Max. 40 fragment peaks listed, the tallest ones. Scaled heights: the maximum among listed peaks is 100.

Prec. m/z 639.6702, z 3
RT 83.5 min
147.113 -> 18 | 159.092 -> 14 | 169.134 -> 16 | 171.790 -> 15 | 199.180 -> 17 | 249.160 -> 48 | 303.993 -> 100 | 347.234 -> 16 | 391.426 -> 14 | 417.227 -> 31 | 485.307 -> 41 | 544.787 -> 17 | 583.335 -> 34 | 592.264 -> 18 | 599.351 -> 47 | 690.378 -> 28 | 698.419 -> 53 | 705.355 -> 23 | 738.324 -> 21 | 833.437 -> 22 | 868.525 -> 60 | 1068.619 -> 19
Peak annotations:
y1 +K: 147.113
y4 +PLQ: 485.307
y5 +N: 599.351
y6 +V: 698.419
y8 +GL: 868.525
b5: 592.264
y14-NH3²⁺: 690.378
a2: 249.160
Putative peptide: YIEDAIGESAGLVNPLQK - 0.90
Modified residues: none
Formula: C85H137N21O29
Calculated monoisotopic mass: 1915.9891 Da
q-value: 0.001
Protein match: Vesicular glutamate transporter 1 (slc17a7a, A3QK31)
Observed mass: 1915.989 Da

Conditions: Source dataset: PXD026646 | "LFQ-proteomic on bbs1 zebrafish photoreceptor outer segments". The origin of the sample is Danio rerio. The sample: material: photoreceptor outer segments (retina); genotype: bbs1 knockout; time: adult, 5 months; extract: sucrose gradient enriched outer segments. Proteins were cut into peptides with trypsin. Mass spectrometer: Q Exactive HF. Fragmentation method: HCD.